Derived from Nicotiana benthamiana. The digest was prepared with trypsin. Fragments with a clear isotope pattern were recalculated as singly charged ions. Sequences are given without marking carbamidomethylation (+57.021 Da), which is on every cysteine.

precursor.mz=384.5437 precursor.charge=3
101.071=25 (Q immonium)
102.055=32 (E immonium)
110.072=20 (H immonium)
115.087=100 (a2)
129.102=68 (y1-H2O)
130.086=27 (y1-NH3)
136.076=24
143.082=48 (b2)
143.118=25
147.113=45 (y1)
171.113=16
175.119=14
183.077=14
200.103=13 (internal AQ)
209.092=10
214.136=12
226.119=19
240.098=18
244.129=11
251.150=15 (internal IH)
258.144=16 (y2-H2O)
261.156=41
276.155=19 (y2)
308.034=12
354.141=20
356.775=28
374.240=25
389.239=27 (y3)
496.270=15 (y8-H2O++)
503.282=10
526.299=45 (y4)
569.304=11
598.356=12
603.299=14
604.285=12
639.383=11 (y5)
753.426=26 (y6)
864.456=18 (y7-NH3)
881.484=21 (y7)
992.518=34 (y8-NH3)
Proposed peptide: AAQQNIHLEK (0.99)
Mods: none | Molecular formula: C49H82N16O16 | Backbone bonds with an ion: 8 of 9 | Neutral mass: 1150.609 Da